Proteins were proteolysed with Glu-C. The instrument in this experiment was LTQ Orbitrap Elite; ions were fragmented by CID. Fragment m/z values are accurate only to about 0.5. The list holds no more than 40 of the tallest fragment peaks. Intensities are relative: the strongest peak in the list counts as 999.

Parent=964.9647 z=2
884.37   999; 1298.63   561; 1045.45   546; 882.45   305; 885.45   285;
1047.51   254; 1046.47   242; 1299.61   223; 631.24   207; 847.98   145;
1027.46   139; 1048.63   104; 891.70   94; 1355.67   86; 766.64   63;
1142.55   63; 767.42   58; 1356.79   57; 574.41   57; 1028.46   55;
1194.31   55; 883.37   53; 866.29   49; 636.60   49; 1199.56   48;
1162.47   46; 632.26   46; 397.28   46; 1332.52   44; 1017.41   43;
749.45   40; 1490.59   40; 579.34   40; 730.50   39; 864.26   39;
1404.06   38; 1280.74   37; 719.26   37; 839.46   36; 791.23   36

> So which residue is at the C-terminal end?
Glutamate, E.

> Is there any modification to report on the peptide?
Modifications to report: none.

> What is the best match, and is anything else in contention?
1. THSISAGLDYPGVGPELSE (0.99)

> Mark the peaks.
574.41 y5; 579.34 b6-H2O; 631.24 y6; 632.26 y6 M+1; 730.50 y7; 749.45 b8-H2O; 767.42 b8; 847.98 b17²⁺; 882.45 b9; 883.37 b9 M+1; 884.37 y9; 885.45 y9 M+1; 891.70 b18²⁺; 1017.41 a10; 1027.46 b10-H2O; 1028.46 b10-H2O M+1; 1045.45 b10; 1046.47 b10 M+1; 1047.51 y10; 1048.63 y10 M+1; 1142.55 b11; 1162.47 y11; 1199.56 b12; 1280.74 b13-H2O; 1298.63 b13; 1299.61 b13 M+1; 1332.52 y13; 1355.67 b14; 1356.79 b14 M+1; 1490.59 y15

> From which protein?
Tryptophan synthase (trp2, O13831), residues 591 to 609.

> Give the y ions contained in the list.
y5, y6, y7, y9, y10, y11, y13 and y15.

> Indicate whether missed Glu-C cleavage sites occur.
1 missed: after E16.